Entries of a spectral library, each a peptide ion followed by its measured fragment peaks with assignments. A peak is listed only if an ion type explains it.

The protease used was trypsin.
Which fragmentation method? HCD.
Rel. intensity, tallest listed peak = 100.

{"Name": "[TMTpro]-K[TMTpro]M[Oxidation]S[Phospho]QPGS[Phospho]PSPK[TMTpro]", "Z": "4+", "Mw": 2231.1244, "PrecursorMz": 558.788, "msms": {"157.0966": [9, "int. PS-CO"],"167.0808": [7, "int. PS-H2O"],"185.0913": [5, "int. PS"],"274.6891": [80, "y2²⁺"],"305.2132": [7, "tag ion"],"322.0785": [4, "int. PGS[Phospho]"],"369.2610": [5, "b1²⁺"],"401.2419": [7, "y5-H3PO4²⁺"],"442.7781": [7, "b2²⁺"],"451.3182": [48, "y1"],"477.2885": [10, "b3-H3PO4²⁺"],"526.2783": [4, "b3²⁺"],"527.2673": [4, "y7²⁺"],"541.3179": [97, "b4-H3PO4²⁺"],"548.3710": [100, "y2"],"590.3066": [7, "b4²⁺"],"618.3537": [5, "b6-H3PO4²⁺"],"635.4023": [17, "y3"],"667.3417": [4, "b6²⁺"],"701.8534": [20, "b7-H3PO4²⁺"],"732.4552": [8, "y4"]}}
Conf.: confident

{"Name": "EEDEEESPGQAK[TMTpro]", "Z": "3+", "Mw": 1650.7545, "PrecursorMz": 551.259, "msms": {"102.0546": [17, "a1"],"241.0808": [20, "b2-H2O"],"259.0913": [11, "b2"],"261.6810": [12, "y2²⁺"],"283.1390": [29, "int. PGQ"],"305.2136": [41, "tag ion"],"356.1072": [26, "b3-H2O"],"374.1190": [13, "b3"],"394.2337": [11, "y5-NH3²⁺"],"402.7471": [22, "y5²⁺"],"451.3182": [100, "y1"],"503.1603": [12, "b4"],"522.3555": [99, "y2"],"690.4082": [13, "y4-NH3"],"707.4363": [17, "y4"],"830.2646": [12, "b7-H2O"]}}
Conf.: confident